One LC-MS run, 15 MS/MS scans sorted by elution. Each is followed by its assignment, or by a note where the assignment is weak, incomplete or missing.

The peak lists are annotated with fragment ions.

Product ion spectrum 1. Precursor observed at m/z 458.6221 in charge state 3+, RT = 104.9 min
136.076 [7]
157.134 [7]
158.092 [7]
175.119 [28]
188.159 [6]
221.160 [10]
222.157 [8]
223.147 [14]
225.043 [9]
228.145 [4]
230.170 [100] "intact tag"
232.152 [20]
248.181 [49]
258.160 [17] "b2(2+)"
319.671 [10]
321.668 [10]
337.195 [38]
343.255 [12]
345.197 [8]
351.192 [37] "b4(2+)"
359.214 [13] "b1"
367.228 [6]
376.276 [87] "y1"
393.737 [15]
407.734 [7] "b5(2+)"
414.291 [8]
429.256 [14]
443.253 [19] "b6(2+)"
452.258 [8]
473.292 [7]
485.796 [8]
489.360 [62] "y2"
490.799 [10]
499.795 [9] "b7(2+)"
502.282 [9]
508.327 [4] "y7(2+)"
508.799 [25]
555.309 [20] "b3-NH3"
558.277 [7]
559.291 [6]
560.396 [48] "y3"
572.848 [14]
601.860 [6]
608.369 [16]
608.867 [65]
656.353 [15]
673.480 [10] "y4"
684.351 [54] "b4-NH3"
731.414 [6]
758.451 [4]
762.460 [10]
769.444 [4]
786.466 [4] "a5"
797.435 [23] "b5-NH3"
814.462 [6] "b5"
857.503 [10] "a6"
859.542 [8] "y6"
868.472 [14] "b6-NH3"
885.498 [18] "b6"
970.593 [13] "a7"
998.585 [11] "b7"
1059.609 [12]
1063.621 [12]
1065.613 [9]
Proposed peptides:
  [TMT6plex]-ERGELALK[TMT6plex] (0.99)
Modified residues: a TMT 6/10/11-plex tag on the N-terminus and a TMT 6/10/11-plex tag on K8
Elemental formula: C55[13C]8H110N14[15N]2O17
Bond coverage: 6 of 7
Protein's organism: Homo sapiens
Residues whose order the peaks leave open: G3-E4

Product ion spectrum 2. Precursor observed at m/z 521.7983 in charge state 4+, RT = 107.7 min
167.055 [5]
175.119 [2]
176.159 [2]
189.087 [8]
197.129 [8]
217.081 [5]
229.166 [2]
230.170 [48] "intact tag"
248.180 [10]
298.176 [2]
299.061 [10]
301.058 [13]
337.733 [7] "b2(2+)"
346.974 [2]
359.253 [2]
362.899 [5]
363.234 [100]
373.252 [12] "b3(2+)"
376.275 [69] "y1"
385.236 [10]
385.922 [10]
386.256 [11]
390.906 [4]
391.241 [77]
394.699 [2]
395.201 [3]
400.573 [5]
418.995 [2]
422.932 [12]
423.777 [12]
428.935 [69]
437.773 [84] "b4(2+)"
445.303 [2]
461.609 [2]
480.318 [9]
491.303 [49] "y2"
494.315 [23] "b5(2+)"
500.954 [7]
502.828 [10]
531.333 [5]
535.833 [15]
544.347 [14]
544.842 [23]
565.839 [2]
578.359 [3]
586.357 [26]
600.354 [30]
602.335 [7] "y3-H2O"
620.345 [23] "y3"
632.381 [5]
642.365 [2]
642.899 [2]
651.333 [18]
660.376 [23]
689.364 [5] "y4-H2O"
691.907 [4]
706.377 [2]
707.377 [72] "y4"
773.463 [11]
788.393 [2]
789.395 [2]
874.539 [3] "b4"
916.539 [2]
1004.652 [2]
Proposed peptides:
  [TMT6plex]-SK[TMT6plex]AELM[Oxidation]EISEDK[TMT6plex] selected as M+1 (0.90)
Modified residues: a TMT 6/10/11-plex tag on the N-terminus, a TMT 6/10/11-plex tag on K2, oxidation on M6 and a TMT 6/10/11-plex tag on K12
Elemental formula: C81[13C]12H158N17[15N]3O30S
Bond coverage: 8 of 11
Protein's organism: Homo sapiens
Residues whose order the peaks leave open: S1-K2, M6-I8

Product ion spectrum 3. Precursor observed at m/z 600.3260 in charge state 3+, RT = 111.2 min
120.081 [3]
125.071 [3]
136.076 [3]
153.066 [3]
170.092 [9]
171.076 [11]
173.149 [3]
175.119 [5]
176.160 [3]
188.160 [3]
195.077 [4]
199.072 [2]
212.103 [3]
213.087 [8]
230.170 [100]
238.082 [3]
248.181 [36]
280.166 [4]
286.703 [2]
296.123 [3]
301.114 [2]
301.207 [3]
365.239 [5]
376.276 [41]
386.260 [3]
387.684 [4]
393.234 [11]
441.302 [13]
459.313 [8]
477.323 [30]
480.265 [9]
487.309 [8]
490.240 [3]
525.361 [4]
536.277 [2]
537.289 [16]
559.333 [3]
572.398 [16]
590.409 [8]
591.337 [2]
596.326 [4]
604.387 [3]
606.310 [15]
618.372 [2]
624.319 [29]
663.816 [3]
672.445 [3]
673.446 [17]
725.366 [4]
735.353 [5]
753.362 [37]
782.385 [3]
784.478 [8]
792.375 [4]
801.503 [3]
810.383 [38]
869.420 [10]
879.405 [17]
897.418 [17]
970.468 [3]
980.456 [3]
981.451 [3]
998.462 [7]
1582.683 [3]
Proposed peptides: unassigned

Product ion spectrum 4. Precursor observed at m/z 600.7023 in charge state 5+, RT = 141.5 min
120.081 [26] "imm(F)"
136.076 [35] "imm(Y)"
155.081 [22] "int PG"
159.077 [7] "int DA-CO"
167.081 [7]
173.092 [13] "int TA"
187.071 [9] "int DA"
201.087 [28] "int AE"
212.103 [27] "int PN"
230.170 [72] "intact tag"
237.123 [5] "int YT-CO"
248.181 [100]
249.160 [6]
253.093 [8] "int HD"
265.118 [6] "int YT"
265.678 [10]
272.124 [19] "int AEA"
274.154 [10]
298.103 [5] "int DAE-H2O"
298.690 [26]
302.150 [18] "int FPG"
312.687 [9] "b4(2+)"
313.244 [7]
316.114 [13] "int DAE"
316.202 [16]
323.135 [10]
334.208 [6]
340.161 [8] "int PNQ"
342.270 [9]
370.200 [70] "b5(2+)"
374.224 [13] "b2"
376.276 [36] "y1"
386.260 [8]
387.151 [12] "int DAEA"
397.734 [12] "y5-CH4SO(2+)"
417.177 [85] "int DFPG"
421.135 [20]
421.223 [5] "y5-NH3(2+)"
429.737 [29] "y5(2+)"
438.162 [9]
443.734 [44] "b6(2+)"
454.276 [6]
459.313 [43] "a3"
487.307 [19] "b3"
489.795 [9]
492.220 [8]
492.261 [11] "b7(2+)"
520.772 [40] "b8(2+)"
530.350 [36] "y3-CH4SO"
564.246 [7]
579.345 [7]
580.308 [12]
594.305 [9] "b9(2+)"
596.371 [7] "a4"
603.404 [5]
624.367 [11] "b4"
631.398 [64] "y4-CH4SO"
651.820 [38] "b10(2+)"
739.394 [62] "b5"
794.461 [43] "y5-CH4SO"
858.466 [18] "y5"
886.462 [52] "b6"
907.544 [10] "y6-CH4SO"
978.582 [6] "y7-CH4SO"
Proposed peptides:
  [TMT6plex]-GSIHDFPGFDPNQDAEALYTAM[Oxidation]K[TMT6plex] selected as M+1 (0.95)
Modified residues: a TMT 6/10/11-plex tag on the N-terminus, oxidation on M22 and a TMT 6/10/11-plex tag on K23
Elemental formula: C128[13C]8H202N30[15N]2O42S
Bond coverage: 11 of 22
Protein's organism: Homo sapiens
Residues whose order the peaks leave open: G1-S2, P11-L18, Y19-M22

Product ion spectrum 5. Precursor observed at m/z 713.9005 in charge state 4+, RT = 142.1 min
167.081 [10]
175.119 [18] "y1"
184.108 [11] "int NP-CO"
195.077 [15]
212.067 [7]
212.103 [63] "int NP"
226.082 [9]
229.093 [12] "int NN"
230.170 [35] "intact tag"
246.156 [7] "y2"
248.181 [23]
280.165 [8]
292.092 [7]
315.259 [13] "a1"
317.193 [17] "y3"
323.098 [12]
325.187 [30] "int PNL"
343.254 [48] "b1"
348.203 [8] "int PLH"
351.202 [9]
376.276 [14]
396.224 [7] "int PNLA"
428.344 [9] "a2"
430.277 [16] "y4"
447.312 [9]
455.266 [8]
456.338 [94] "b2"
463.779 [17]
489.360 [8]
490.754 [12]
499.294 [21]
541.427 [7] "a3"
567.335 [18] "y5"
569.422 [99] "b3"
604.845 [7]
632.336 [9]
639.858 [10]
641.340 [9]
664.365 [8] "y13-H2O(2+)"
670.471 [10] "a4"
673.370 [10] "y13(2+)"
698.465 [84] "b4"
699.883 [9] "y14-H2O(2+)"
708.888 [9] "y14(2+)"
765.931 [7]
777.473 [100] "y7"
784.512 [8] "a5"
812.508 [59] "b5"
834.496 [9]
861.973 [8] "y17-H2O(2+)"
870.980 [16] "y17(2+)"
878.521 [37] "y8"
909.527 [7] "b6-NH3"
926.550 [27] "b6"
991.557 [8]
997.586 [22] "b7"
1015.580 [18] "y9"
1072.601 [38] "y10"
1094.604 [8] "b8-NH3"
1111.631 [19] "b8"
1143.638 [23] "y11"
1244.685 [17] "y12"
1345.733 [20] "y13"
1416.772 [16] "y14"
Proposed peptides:
  [TMT6plex]-LLLENNANPNLATTAGHTPLHIAAR selected as M+1 (0.99)
Modified residues: a TMT 6/10/11-plex tag on the N-terminus
Elemental formula: C122[13C]4H208N37[15N]O37
Bond coverage: 21 of 24
Protein's organism: Homo sapiens
Residues whose order the peaks leave open: P9-L11, P19-L20

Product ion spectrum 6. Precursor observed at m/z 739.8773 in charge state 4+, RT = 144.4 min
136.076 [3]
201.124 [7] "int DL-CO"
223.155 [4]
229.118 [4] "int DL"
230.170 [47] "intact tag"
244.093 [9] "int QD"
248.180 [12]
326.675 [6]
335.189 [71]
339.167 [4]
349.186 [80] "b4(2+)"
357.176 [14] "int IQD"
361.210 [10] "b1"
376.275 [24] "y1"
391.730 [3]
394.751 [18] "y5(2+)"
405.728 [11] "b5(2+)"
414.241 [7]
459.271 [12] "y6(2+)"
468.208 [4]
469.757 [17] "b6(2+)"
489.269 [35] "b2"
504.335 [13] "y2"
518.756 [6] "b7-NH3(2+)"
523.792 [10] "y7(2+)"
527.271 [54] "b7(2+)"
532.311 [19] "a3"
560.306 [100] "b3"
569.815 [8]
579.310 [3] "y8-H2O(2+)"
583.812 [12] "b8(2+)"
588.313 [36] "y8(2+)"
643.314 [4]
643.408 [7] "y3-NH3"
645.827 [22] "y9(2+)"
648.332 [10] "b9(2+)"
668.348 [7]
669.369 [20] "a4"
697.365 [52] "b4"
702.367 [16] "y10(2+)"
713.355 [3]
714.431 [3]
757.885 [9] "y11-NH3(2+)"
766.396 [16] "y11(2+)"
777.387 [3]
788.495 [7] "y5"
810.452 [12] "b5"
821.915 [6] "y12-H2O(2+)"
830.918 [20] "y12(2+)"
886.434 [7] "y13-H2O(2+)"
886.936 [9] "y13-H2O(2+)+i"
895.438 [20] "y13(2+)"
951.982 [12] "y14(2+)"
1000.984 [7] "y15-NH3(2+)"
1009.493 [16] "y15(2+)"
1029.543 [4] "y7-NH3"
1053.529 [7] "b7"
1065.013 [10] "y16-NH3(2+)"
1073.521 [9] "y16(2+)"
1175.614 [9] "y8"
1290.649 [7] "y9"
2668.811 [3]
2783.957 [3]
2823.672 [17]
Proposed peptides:
  [TMT6plex]-MQAHIQDLEEQLDEEEGARQK[TMT6plex] selected as M+1 (0.99)
Modified residues: a TMT 6/10/11-plex tag on the N-terminus and a TMT 6/10/11-plex tag on K21
Elemental formula: C118[13C]8H205N33[15N]2O44S
Bond coverage: 18 of 20
Protein's organism: Homo sapiens
Residues whose order the peaks leave open: G17-R19

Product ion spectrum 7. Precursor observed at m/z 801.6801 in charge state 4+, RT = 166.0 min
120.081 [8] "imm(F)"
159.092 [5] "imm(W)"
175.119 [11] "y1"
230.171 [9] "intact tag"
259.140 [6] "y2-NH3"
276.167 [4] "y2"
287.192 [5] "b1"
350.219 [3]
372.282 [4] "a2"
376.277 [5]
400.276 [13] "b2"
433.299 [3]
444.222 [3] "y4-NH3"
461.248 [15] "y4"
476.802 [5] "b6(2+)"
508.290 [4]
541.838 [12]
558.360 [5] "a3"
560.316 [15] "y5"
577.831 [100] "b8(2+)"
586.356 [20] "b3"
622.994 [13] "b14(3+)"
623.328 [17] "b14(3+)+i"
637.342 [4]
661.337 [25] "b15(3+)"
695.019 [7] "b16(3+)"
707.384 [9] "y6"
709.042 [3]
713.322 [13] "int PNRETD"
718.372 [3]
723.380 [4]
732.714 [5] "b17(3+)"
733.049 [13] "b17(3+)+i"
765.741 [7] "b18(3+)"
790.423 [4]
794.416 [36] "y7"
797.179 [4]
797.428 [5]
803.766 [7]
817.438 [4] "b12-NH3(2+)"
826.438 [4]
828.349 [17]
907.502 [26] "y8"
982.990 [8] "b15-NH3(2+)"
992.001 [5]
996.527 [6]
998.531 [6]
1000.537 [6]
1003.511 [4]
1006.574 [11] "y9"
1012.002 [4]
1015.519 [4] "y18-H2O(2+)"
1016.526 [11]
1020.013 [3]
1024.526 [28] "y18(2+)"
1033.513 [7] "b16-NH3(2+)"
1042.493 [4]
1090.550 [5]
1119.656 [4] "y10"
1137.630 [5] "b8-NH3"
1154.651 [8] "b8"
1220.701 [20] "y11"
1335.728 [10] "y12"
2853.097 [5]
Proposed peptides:
  [TMT6plex]-GLWPLRSDPNRETDDTLVLSFVGQTR selected as M+2 (0.98)
Modified residues: a TMT 6/10/11-plex tag on the N-terminus
Elemental formula: C138[13C]4H226N39[15N]O44
Bond coverage: 16 of 25
Protein's organism: Homo sapiens
Residues whose order the peaks leave open: P4-R6, S7-D8, P9-D14, G23-Q24

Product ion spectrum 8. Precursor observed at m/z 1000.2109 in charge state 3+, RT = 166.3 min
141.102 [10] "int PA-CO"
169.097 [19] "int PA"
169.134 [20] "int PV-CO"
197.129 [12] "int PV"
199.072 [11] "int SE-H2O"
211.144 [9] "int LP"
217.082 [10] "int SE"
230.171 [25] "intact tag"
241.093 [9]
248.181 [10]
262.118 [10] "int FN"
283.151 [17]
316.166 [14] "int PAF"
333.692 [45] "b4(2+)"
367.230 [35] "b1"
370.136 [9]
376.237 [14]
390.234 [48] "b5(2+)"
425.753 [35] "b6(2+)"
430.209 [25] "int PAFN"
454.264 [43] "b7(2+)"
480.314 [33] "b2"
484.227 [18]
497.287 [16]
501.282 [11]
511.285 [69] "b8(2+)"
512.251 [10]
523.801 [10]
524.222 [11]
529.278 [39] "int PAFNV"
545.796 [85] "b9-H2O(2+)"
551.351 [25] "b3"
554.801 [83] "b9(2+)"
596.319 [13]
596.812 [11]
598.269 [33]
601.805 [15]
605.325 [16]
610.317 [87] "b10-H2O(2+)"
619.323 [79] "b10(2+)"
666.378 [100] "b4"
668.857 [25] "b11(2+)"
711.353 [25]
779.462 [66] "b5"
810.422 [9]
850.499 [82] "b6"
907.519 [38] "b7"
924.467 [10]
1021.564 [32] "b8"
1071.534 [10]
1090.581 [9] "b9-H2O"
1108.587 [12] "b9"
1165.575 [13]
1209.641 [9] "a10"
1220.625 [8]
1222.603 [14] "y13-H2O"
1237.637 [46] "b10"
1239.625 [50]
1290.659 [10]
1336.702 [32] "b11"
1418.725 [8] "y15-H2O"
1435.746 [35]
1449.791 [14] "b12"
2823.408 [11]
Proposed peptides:
  [TMT6plex]-HIADLAGNSEVILPVPAFNVINGGSHAG (0.90)
Modified residues: a TMT 6/10/11-plex tag on the N-terminus
Elemental formula: C131[13C]4H213N36[15N]O40
Bond coverage: 12 of 27
Protein's organism: Homo sapiens
Residues whose order the peaks leave open: L13-G28

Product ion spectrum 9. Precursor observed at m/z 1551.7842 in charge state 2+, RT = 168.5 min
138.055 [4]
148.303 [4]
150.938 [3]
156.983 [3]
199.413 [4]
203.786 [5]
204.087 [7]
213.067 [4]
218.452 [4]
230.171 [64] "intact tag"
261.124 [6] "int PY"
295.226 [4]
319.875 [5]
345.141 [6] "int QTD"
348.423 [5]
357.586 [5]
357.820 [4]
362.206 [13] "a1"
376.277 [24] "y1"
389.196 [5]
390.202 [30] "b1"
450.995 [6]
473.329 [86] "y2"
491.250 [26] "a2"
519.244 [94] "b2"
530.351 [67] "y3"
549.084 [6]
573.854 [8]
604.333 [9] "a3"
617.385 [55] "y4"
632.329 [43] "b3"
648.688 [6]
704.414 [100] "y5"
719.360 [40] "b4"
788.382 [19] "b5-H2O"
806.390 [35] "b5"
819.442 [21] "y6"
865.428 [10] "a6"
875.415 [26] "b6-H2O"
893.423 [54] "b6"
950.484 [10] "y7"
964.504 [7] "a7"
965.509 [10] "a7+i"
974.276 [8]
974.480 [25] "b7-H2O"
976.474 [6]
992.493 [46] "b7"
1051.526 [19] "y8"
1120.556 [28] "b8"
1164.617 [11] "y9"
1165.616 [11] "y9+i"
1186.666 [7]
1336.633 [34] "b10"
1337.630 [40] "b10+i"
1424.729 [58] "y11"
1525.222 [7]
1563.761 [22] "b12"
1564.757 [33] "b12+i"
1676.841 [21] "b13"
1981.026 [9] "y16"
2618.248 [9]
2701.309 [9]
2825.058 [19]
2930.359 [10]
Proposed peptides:
  [TMT6plex]-C[Carbamidomethyl]ELSSSVQTDINLPYLTMDSSGPK[TMT6plex] selected as M+2 (0.99)
Modified residues: a TMT 6/10/11-plex tag on the N-terminus, carbamidomethylation on C1 and a TMT 6/10/11-plex tag on K24
Elemental formula: C127[13C]8H220N30[15N]2O46S2
Bond coverage: 20 of 23
Protein's organism: Homo sapiens
Residues whose order the peaks leave open: T9-D10, I11-N12, P14-Y15

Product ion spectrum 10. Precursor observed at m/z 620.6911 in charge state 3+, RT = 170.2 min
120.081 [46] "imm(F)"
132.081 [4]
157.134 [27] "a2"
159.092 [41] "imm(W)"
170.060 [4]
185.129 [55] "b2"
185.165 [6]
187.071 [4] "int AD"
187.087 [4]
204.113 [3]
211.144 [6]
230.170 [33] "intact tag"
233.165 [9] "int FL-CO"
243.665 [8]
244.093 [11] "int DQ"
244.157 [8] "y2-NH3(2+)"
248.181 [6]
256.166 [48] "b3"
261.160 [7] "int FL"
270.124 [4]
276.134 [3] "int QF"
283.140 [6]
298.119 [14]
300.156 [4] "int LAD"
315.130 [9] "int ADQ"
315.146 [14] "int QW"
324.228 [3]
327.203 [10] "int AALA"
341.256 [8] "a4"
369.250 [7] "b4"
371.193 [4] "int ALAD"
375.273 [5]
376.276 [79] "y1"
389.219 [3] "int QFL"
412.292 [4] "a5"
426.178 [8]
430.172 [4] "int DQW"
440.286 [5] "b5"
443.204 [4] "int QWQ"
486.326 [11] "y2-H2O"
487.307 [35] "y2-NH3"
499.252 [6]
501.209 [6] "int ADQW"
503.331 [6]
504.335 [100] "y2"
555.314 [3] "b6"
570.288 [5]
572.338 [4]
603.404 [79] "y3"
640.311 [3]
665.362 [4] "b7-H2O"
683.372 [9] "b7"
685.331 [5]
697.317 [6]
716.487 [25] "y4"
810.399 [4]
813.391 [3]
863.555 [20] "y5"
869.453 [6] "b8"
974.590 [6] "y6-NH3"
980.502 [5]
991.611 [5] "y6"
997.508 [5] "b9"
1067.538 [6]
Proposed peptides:
  LAALADQWQFLVQK[TMT6plex] (0.99)
Modified residues: a TMT 6/10/11-plex tag on K14
Elemental formula: C85[13C]4H139N20[15N]O22
Bond coverage: 12 of 13
Protein's organism: Homo sapiens
Residues whose order the peaks leave open: L1-A2

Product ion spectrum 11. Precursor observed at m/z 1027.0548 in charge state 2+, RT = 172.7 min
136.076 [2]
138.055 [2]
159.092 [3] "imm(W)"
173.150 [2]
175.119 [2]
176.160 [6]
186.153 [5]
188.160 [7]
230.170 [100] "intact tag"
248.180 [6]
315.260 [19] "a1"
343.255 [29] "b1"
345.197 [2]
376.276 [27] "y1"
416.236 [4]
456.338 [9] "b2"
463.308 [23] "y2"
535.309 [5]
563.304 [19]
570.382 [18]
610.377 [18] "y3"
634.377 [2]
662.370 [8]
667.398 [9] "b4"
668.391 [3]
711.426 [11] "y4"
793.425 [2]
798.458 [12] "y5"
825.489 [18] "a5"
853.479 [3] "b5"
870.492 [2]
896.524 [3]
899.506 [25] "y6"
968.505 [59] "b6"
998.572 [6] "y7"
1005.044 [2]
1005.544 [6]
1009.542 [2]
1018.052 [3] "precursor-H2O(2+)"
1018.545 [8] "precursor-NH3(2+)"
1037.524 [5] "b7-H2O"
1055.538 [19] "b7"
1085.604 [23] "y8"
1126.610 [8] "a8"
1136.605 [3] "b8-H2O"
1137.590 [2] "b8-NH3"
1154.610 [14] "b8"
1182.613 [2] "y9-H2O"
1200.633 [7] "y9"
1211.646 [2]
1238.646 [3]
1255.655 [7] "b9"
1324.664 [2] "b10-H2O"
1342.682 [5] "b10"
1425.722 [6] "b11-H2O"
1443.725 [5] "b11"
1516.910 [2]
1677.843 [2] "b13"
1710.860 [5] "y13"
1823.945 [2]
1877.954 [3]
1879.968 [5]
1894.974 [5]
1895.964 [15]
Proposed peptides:
  [TMT6plex]-LLD[Dehydrated]NWDSVTSTFSK[TMT6plex] (0.85)
Modified residues: a TMT 6/10/11-plex tag on the N-terminus, dehydration on D3 and a TMT 6/10/11-plex tag on K14
Elemental formula: C88[13C]8H147N19[15N]2O28
Bond coverage: 12 of 13
Protein's organism: Homo sapiens
Residues whose order the peaks leave open: D3-N4

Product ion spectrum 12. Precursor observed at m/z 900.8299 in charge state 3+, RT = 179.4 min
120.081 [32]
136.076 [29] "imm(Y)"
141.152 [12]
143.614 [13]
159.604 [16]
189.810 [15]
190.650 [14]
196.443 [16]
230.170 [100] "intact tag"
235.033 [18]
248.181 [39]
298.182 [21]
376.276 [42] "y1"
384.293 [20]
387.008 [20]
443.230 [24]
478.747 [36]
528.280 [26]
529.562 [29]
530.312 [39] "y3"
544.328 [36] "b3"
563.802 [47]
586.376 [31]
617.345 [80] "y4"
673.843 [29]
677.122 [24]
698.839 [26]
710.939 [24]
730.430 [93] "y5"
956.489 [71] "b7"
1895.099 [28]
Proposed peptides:
  [TMT6plex]-SINPDEAVAYGAAVQAAILSGD[Dehydrated]K[TMT6plex] (0.40)

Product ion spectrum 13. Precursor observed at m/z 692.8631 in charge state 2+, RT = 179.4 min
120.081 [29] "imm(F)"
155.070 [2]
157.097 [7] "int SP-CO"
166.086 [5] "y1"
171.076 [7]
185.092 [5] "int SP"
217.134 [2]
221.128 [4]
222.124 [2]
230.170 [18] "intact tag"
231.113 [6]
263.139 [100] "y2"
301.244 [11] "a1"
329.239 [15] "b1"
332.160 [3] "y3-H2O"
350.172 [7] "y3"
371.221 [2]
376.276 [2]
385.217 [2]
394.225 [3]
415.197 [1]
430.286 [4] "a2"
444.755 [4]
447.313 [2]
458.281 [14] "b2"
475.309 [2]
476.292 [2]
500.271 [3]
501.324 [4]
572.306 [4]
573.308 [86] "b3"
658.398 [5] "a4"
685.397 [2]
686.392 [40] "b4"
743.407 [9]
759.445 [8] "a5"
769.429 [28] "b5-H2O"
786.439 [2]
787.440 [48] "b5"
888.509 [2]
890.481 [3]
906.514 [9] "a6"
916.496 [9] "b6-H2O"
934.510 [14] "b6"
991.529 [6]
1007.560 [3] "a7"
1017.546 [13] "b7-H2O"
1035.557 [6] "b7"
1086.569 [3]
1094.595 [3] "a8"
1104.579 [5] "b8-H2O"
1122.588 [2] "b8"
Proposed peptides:
  [TMT6plex]-VEDLTFTSPF (0.99)
Modified residues: a TMT 6/10/11-plex tag on the N-terminus
Elemental formula: C62[13C]4H98N11[15N]O20
Bond coverage: 9 of 9
Protein's organism: Homo sapiens
Residues whose order the peaks leave open: none

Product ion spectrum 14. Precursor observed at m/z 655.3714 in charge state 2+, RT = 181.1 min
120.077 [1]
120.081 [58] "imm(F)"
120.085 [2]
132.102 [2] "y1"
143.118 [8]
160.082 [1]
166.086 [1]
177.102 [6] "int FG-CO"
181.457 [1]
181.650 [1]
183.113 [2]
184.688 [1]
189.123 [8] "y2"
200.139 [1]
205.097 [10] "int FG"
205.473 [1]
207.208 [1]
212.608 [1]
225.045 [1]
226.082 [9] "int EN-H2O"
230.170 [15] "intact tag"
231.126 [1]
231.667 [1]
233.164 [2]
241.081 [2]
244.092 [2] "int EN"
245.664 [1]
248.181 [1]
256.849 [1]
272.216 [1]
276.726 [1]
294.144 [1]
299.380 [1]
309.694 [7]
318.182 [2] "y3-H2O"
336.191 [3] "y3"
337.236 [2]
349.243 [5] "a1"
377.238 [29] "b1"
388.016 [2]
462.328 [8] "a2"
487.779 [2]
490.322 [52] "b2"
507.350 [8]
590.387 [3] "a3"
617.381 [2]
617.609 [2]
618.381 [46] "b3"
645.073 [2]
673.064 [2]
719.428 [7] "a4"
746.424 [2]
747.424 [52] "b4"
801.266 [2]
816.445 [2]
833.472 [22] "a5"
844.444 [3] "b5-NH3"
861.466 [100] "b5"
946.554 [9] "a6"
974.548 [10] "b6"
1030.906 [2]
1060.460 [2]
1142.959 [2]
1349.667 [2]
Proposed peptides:
  [TMT6plex]-FIQENIFGI (0.99)
Modified residues: a TMT 6/10/11-plex tag on the N-terminus
Elemental formula: C60[13C]4H97N12[15N]O16
Bond coverage: 8 of 8
Protein's organism: Homo sapiens
Residues whose order the peaks leave open: none

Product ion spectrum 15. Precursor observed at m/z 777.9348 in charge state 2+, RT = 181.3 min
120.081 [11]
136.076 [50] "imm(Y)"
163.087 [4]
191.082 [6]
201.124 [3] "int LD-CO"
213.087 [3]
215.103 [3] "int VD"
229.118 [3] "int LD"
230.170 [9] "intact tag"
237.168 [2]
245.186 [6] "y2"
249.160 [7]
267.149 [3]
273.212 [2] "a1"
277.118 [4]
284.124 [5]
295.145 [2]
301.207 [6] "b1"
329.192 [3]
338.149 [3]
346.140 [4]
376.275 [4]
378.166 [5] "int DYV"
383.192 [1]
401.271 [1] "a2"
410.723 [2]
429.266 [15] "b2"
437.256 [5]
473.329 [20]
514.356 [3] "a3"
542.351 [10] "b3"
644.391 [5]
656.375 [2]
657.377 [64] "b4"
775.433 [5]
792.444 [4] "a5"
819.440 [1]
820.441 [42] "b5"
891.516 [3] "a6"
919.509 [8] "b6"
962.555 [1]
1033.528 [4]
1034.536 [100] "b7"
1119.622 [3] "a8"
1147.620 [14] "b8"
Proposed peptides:
  [TMT6plex]-AQLDYVDLYLI (0.99)
Modified residues: a TMT 6/10/11-plex tag on the N-terminus
Elemental formula: C71[13C]4H116N13[15N]O21
Bond coverage: 9 of 10
Protein's organism: Homo sapiens
Residues whose order the peaks leave open: none

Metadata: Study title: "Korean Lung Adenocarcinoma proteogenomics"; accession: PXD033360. The sample was sourced from Homo sapiens. Recorded for this sample: material: lung tissue; clinical group: never-smoker lung adenocarcinoma without EGFR or ALK alteration; extract: tryptic peptides, high-pH reversed-phase fraction, global proteome; fraction: 15. Protein cleavage by trypsin. Mass spectrometer Q Exactive, fragmentation HCD.